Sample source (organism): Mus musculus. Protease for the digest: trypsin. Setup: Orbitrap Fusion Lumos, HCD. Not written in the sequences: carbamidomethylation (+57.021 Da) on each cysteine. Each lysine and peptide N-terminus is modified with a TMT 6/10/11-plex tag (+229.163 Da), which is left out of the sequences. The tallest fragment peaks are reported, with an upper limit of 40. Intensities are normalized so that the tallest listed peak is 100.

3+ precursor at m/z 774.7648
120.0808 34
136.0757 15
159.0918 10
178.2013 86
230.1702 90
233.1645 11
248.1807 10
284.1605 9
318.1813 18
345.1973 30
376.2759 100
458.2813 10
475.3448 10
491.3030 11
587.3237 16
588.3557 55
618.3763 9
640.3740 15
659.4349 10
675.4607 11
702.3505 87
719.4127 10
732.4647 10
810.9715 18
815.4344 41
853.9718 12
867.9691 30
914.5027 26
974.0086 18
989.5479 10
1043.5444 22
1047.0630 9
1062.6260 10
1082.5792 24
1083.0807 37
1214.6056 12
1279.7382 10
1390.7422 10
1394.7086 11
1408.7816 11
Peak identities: [(376.28, "y1 +K"), (491.30, "y2 +D"), (588.36, "y3 +P"), (1279.74, "y8"), (640.37, "y8(2+)"), (1408.78, "y9 +E"), (810.97, "y11(2+) +IV"), (989.55, "y14(2+) +LED"), (345.20, "b1 +D"), (458.28, "b2 +L"), (587.32, "b3 +E"), (702.35, "b4 +D"), (815.43, "b5 +I"), (914.50, "b6 +V"), (1043.54, "b7 +E"), (1214.61, "b10 +GGG"), (867.97, "b12(2+) +YK"), (974.01, "b14(2+) +PD"), (136.08, "immonium Y"), (230.17, "tag ion")]
Candidate peptides:
1. DLEDIVEGGGYKPDK (99%)
Modified residues: only the fixed ones | Calculated mass: 2321.2723 Da | Precursor error: +0.1 ppm | Intensity explained: 64% | Cleavages seen: 11 of 14 | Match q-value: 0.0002 | Source protein: CD99 antigen-like protein 2 (Cd99l2, Q8BIF0) | Protein positions: 125-139